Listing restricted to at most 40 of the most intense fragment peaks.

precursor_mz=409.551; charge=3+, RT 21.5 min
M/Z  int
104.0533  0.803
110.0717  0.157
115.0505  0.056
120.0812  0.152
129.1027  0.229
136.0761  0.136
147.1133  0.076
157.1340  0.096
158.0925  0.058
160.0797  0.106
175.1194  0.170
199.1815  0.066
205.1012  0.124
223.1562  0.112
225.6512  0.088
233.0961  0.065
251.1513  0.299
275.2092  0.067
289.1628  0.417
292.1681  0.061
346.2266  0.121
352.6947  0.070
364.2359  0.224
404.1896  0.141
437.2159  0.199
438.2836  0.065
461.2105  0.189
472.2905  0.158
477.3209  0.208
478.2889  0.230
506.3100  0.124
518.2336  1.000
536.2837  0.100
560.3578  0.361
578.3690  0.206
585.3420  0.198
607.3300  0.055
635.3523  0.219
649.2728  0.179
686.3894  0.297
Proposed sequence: HLLLTMGGDGGR (confidence 99%)
Mods: none
Calculated mass: 1225.6237 Da
Backbone bonds with an ion: 9 of 11
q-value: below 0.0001
Taxon: Nitratidesulfovibrio vulgaris
Measured neutral mass: 1225.631 Da
Order not shown by the fragments: H1-L2
Annotated peaks:
104.0533	immonium M
110.0717	immonium H
115.0505	int. GG
158.0925	y1-NH3
175.1194	y1
205.1012	int. TM-CO
223.1562	a2
233.0961	int. TM
251.1513	b2
289.1628	y3
346.2266	b3-H2O
364.2359	b3
404.1896	y4
461.2105	y5
477.3209	b4
518.2336	y6
536.2837	y11-H2O^2
560.3578	b5-H2O
578.3690	b5
649.2728	y7

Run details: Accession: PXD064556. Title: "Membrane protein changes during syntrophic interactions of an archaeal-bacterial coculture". Species listed for the study: Nitratidesulfovibrio vulgaris str. Hildenborough and Methanococcus maripaludis S2. The proteins underwent trypsin digestion. Peptides were fragmented with HCD and the spectra were recorded on Orbitrap Exploris 480.